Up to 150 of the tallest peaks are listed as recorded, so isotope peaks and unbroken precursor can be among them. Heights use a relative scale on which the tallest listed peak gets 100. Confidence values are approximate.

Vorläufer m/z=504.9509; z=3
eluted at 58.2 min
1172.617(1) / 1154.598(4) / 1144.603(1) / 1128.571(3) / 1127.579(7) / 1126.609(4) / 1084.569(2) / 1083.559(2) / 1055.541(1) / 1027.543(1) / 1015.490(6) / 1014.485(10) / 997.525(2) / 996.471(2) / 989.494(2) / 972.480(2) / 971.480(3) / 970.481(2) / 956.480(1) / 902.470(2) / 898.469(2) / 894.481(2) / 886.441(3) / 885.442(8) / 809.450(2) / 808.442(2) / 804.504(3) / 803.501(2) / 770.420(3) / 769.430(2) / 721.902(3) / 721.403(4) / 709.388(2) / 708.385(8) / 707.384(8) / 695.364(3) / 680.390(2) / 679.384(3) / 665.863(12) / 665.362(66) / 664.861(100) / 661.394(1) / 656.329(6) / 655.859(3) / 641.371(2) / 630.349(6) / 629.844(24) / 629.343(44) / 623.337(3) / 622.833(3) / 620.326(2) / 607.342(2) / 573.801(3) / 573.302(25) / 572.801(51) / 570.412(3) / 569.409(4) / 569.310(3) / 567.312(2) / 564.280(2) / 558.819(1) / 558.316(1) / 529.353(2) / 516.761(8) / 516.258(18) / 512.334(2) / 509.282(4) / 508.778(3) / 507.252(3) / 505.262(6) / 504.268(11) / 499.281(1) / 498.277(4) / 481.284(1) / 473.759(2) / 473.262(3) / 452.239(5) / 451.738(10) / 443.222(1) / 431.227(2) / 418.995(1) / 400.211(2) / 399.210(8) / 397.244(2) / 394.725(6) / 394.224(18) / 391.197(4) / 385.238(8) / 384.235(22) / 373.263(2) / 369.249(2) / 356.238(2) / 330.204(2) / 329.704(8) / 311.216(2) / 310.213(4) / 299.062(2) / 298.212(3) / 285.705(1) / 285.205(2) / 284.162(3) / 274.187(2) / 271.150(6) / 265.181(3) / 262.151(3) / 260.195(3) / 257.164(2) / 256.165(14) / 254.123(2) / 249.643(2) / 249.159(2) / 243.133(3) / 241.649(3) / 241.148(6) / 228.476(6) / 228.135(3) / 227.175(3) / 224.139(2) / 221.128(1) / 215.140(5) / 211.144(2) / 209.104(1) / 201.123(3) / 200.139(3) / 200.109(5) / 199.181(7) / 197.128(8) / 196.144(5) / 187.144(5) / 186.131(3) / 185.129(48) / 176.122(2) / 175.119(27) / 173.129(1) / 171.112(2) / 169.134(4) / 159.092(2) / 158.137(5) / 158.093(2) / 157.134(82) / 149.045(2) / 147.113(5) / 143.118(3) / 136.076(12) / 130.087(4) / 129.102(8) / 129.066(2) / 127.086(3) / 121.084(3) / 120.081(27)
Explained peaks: y1 +R (175.119), y2 +V (274.187), y4 +RV (529.353), y4²⁺ (265.181), y5²⁺ +E (329.704), y6²⁺ +E (394.224), y7 +D (902.470), y7²⁺ (451.738), y8²⁺ +E (516.258), y9 +L (1144.603), y9²⁺ (572.801), y10²⁺ +L (629.343), y11²⁺ +A (664.861), y12²⁺ +L (721.403), b2 +AL (185.129), b3 +A (256.165), b4 +L (369.249), b11²⁺ (620.326), y1-NH3 (158.093), y4-NH3 (512.334), y5-NH3 (641.371), y6-H2O (769.430), y6-NH3 (770.420), y7-NH3 (885.442), y7-NH3²⁺ (443.222), y8-NH3 (1014.485), y8-H2O²⁺ (507.252), y11-H2O²⁺ (655.859), a2 (157.134), int LL-CO (199.181), int LE-CO (215.140), int LL (227.175), int LE (243.133), int LAL (298.212), a2 iso1 (158.137), y1 iso1 (176.122), b2 iso1 (186.131), y5²⁺ iso1 (330.204), y6²⁺ iso1 (394.725), y7²⁺ iso1 (452.239), y8²⁺ iso1 (516.761), y9²⁺ iso1 (573.302), y9²⁺ iso2 (573.801), y10²⁺ iso1 (629.844), y10²⁺ iso2 (630.349), y11²⁺ iso1 (665.362), y11²⁺ iso2 (665.863), y12²⁺ iso1 (721.902), y7-NH3 iso1 (886.441), y8-NH3 iso1 (1015.490)
Leading candidate: ALALLEDEERVVR (0.99)
Chemical formula: C65H113N19O22; Monoisotopic mass: 1511.8308 Da; Matched intensity: 65%; Cleavages seen: 11 of 12; From protein: Extended synaptotagmin-2 (ESYT2, A0FGR8); Observed mass: 1511.831 Da
Probable second peptide in the scan: NRLPPEFSPVIIK (3+, m/z 503.96): y1 (147.113), y2 (260.195), b2 (271.150), b3 (384.235), b4 (481.284), b6 (707.384), y7 (803.501)

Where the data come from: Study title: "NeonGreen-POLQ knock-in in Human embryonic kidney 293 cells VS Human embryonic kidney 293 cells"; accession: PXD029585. In terms of species, the sample is from Homo sapiens. The sample: strain: HEK-293T; material: nuclear extract; extract: mNeonGreen-Trap immunoprecipitation. Digest: trypsin. Data were collected with HCD fragmentation on Orbitrap Exploris 480.